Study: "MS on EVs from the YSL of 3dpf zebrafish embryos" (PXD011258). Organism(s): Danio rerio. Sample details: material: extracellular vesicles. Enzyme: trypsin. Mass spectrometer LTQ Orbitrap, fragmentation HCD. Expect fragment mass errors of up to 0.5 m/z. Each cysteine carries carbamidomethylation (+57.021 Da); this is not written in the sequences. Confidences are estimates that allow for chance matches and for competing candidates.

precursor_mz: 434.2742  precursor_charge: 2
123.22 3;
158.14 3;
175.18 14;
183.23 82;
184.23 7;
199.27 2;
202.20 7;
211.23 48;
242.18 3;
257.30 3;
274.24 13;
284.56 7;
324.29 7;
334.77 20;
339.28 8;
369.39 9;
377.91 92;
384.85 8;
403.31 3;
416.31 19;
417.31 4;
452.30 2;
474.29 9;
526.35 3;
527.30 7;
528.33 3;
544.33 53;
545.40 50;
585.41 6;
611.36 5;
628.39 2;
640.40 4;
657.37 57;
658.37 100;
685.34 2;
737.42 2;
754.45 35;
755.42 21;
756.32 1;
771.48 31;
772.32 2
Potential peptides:
  LPLQLQR 0.70
  LPIQQLR 0.25
Precursor neutral mass: 866.534 Da
Annotated peaks for the leading candidate: 175.18 -> y_1+ | 416.31 -> y_3+ | 544.33 -> y_4+ | 657.37 -> y_5+ | 754.45 -> y_6+ | 377.91 -> y_6++ | 211.23 -> b_2+ | 324.29 -> b_3+ | 452.30 -> b_4+ | 158.14 -> y_1-NH3+ | 526.35 -> y_4-H2O+ | 527.30 -> y_4-NH3+ | 640.40 -> y_5-NH3+ | 737.42 -> y_6-NH3+ | 183.23 -> a_2+ | 417.31 -> y_3+ isotope | 528.33 -> y_4-NH3+ isotope | 755.42 -> y_6+ isotope